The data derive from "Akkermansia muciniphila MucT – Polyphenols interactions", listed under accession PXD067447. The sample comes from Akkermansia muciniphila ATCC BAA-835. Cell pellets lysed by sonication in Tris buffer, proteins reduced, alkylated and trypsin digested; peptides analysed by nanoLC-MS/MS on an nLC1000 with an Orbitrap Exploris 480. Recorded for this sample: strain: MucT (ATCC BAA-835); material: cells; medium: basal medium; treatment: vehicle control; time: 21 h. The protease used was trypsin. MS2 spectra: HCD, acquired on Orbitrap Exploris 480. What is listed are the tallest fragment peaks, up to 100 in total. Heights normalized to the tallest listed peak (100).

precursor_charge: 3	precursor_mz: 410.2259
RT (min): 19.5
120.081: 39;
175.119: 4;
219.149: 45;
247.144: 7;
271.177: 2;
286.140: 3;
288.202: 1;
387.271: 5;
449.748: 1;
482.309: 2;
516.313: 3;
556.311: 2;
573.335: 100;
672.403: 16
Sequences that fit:
1. WHTQPPPLPR (tentative)
Precursor neutral mass: 1227.656 Da
Peak assignments: 175.119 (y1); 482.309 (y4)
Probably co-isolated: FVGEVIR [z=2] - 247.144 (b2); 288.202 (y2); 387.271 (y3); 516.313 (y4); 573.335 (y5); 672.403 (y6)